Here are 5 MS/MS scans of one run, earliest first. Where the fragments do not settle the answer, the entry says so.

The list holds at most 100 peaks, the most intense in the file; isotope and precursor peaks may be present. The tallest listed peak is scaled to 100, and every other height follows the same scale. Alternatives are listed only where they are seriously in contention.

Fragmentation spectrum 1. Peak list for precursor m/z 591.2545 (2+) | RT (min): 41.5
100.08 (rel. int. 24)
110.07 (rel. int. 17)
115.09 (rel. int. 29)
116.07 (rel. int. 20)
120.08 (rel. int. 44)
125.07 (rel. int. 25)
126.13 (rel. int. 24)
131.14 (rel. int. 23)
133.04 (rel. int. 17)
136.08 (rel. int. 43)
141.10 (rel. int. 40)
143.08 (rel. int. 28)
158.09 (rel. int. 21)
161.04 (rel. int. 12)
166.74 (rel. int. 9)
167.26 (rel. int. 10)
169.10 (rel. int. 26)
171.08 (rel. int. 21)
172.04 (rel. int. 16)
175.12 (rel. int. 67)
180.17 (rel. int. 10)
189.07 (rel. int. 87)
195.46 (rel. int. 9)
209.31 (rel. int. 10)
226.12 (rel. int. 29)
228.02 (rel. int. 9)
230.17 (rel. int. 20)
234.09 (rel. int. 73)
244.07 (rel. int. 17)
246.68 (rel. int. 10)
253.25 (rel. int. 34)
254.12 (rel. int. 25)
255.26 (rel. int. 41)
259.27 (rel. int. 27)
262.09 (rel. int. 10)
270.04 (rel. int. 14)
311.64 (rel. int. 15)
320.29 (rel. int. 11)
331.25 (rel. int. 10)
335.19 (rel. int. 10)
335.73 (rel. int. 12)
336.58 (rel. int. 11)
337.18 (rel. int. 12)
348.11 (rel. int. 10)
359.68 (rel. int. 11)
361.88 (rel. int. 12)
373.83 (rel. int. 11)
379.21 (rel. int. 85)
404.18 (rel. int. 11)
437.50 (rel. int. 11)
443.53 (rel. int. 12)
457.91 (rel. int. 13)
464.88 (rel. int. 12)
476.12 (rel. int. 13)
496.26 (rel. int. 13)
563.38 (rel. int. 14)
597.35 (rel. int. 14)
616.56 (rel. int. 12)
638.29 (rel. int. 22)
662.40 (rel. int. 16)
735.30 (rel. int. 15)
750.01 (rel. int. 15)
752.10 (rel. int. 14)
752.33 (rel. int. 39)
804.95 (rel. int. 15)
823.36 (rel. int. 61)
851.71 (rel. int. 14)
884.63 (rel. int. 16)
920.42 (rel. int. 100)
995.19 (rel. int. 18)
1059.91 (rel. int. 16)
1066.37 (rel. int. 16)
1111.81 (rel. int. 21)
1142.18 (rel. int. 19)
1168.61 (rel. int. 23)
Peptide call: C[+57.0215]TPANSGDGFR (prob. 95%)
PTMs: carbamidomethylation on C1; Calculated mass: 1180.4931 Da; Precursor error: +1.1 ppm; Backbone bonds with an ion: 6 of 10; Species: Mytilus galloprovincialis
Ions assigned:
m/z 120.08: F immonium
m/z 133.04: a1
m/z 158.09: y1-NH3
m/z 175.12: y1
m/z 234.09: a2
m/z 244.07: b2-H2O
m/z 262.09: b2
m/z 379.21: y3
m/z 638.29: y6
m/z 735.30: y7-NH3
m/z 752.33: y7
m/z 823.36: y8
m/z 920.42: y9

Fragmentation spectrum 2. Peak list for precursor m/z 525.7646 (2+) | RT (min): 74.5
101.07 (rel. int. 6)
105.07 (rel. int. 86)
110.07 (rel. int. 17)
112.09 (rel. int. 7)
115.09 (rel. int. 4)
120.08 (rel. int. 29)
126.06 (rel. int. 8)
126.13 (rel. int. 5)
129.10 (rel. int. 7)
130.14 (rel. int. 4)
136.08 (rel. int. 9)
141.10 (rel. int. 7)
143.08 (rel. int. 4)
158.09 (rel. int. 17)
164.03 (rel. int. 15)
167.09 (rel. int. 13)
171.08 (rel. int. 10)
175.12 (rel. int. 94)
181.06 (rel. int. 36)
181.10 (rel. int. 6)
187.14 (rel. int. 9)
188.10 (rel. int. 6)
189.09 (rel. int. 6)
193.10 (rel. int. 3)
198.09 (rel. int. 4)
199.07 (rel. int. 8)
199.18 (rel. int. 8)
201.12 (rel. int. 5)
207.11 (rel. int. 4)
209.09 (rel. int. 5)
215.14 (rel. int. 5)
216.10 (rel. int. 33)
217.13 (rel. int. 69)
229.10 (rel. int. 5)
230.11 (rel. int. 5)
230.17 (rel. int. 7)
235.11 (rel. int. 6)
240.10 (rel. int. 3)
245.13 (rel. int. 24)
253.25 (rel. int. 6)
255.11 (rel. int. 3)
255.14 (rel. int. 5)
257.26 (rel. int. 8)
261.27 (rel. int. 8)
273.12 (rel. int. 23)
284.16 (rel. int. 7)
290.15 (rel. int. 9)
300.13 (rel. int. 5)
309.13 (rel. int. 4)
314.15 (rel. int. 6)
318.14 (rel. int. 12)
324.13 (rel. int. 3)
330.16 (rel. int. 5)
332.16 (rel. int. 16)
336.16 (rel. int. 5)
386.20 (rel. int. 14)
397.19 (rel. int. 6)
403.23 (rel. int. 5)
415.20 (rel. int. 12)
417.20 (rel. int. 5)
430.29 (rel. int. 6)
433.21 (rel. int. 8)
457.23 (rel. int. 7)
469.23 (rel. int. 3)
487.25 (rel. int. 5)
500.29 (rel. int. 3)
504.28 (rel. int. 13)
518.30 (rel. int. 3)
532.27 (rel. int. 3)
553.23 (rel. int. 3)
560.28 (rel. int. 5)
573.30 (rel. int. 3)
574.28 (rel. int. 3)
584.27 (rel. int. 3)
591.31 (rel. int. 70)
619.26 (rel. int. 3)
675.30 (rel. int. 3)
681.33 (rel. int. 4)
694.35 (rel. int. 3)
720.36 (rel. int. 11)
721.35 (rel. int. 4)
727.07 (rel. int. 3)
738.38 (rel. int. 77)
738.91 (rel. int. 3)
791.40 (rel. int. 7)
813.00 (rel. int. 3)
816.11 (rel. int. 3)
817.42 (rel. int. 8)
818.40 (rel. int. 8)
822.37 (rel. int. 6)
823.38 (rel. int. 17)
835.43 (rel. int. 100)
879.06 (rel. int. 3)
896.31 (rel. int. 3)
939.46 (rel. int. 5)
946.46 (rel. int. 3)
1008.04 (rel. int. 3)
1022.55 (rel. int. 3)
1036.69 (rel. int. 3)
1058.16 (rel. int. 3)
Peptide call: SQPFSTLDR (prob. 99%)
PTMs: none; Calculated mass: 1049.5142 Da; Precursor error: +0.5 ppm; Backbone bonds with an ion: 7 of 8
Ions assigned:
m/z 101.07: Q immonium
m/z 112.09: R-NH3 immonium
m/z 120.08: F immonium
m/z 158.09: y1-NH3
m/z 171.08: ST-H2O internal
m/z 175.12: y1
m/z 187.14: TL-CO internal
m/z 188.10: a2
m/z 189.09: ST internal
m/z 198.09: b2-H2O
m/z 199.07: b2-NH3
m/z 207.11: FS-CO internal
m/z 215.14: TL internal
m/z 216.10: b2
m/z 217.13: PF-CO internal
m/z 235.11: FS internal
m/z 245.13: PF internal
m/z 273.12: y2-NH3
m/z 290.15: y2
m/z 314.15: PFS-H2O internal
m/z 318.14: FST-H2O internal
m/z 330.16: TLD internal
m/z 332.16: PFS internal
m/z 336.16: FST internal
m/z 386.20: y3-NH3
m/z 403.23: y3
m/z 417.20: STLD internal
m/z 433.21: PFST internal
m/z 487.25: y4-NH3
m/z 504.28: y4
m/z 573.30: y5-H2O
m/z 574.28: y5-NH3
m/z 591.31: y5
m/z 720.36: y6-H2O
m/z 721.35: y6-NH3
m/z 738.38: y6
m/z 817.42: y7-H2O
m/z 818.40: y7-NH3
m/z 835.43: y7
m/z 946.46: y8-NH3

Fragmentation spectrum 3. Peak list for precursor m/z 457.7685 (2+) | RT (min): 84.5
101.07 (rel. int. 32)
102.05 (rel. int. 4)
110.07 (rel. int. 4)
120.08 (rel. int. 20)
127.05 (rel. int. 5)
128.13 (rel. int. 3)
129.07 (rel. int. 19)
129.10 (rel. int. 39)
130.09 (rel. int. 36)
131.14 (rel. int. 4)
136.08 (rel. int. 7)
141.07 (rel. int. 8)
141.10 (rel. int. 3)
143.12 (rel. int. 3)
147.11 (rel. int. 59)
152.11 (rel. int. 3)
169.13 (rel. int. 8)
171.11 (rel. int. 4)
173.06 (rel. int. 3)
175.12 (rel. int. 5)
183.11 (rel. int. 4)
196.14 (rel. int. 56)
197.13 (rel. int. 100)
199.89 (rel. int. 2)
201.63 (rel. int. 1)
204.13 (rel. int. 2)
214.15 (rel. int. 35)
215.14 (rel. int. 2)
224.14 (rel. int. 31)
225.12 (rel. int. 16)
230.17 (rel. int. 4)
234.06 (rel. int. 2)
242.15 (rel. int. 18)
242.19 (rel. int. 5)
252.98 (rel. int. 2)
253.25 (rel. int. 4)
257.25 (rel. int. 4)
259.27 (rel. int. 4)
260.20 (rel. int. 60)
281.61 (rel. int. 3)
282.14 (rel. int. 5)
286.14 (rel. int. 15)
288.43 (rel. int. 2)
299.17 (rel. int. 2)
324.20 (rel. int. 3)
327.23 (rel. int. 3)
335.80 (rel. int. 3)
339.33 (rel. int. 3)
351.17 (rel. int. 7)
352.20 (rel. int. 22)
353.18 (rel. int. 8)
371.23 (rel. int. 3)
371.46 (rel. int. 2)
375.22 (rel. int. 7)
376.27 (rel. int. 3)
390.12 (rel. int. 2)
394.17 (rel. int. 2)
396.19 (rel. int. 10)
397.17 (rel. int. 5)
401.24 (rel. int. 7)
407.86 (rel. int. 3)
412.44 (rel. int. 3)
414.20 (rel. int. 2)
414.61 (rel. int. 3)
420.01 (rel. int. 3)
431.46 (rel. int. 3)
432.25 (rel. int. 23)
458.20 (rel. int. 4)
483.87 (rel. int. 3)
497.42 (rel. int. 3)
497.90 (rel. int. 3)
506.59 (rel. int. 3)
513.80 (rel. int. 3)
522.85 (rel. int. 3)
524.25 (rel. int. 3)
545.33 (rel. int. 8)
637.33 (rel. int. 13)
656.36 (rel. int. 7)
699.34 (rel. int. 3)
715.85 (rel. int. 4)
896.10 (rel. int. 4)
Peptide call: QLQIGDLK (prob. 98%)
PTMs: none; Calculated mass: 913.5233 Da; Precursor error: -0.9 ppm; Backbone bonds with an ion: 6 of 7; Species: Mytilus galloprovincialis
Ions assigned:
m/z 101.07: a1
m/z 129.10: y1-H2O
m/z 130.09: y1-NH3
m/z 143.12: IG-CO internal
m/z 147.11: y1
m/z 171.11: IG internal
m/z 173.06: GD internal
m/z 214.15: a2
m/z 224.14: b2-H2O
m/z 225.12: b2-NH3
m/z 242.15: b2
m/z 242.19: y2-H2O
m/z 260.20: y2
m/z 286.14: IGD internal
m/z 299.17: QIG internal
m/z 352.20: b3-H2O
m/z 353.18: b3-NH3
m/z 375.22: y3
m/z 414.20: QIGD internal
m/z 432.25: y4
m/z 545.33: y5
m/z 637.33: b6-H2O
m/z 656.36: y6-NH3

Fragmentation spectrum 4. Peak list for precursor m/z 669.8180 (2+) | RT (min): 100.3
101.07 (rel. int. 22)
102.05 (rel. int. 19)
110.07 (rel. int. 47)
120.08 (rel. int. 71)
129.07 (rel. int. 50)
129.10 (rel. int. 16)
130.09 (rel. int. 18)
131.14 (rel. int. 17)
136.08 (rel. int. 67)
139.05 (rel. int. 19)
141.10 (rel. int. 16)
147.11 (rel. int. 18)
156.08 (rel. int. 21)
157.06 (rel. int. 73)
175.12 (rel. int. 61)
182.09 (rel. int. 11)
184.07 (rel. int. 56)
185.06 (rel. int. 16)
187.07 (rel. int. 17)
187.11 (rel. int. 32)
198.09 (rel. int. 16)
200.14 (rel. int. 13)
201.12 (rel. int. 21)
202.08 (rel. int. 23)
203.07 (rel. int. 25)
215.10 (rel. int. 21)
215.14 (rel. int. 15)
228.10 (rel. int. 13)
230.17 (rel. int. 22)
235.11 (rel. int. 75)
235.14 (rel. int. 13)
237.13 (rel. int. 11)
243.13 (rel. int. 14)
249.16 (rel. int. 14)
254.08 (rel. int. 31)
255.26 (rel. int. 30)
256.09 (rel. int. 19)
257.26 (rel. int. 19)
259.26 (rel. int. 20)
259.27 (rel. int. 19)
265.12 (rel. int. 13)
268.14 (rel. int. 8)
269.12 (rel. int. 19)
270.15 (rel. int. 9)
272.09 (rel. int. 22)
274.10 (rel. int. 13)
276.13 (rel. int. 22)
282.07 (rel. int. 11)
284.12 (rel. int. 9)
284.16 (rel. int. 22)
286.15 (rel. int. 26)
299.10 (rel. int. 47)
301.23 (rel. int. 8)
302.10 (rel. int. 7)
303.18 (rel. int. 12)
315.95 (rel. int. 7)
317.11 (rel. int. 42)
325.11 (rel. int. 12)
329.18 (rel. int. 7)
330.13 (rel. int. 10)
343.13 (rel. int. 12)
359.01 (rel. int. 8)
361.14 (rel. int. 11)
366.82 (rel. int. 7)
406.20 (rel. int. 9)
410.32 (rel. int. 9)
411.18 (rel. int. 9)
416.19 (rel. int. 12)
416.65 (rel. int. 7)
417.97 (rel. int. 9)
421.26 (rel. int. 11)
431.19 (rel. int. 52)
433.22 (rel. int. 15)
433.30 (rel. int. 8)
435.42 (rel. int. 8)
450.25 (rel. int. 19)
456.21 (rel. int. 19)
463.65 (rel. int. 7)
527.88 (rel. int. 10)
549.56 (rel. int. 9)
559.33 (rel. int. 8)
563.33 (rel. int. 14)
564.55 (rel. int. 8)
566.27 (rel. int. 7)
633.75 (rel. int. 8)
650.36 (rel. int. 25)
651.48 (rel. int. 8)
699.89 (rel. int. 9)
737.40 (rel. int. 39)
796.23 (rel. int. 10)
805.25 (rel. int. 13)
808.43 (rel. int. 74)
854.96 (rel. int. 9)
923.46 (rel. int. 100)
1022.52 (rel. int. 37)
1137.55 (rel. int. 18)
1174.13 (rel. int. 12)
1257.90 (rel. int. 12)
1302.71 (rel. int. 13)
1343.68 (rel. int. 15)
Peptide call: no peptide assigned

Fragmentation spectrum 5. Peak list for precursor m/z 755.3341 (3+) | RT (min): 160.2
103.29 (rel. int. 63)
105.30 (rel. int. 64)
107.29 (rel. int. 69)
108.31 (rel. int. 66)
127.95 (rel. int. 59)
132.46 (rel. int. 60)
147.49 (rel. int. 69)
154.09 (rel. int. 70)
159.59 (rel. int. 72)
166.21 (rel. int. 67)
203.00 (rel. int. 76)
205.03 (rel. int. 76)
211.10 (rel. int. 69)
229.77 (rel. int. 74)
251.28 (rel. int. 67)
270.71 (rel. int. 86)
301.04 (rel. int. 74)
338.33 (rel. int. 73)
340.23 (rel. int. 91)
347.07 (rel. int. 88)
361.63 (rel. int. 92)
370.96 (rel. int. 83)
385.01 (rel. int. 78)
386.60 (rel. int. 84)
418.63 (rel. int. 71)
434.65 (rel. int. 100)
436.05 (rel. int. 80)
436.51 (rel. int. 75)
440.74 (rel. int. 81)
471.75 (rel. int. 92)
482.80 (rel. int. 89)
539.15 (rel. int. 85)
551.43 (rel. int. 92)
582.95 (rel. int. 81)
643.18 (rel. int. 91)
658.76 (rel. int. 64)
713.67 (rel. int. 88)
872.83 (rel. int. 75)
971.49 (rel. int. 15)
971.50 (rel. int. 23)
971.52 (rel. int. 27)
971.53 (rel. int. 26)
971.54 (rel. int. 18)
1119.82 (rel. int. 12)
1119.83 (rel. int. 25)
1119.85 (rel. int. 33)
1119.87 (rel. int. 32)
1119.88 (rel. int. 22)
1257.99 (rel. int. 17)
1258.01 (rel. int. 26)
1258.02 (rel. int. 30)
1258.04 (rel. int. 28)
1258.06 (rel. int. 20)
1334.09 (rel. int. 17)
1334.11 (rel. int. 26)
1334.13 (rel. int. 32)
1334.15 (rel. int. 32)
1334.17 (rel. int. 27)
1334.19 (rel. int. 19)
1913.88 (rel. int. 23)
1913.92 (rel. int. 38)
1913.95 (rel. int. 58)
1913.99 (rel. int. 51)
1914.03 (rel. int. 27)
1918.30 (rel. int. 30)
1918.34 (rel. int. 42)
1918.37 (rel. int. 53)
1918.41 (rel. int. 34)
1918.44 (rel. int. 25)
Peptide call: unidentified

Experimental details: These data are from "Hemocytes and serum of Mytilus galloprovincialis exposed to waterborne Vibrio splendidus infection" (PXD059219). Species sampled: Mytilus galloprovincialis. Sample conditions: run type: fraction series; material: hemocytes; tmt mix: 5 control and 5 Vibrio splendidus infected pools; fraction: high pH fraction 1. Proteins were cut into peptides with trypsin. Instrument for these spectra: LTQ Orbitrap Elite.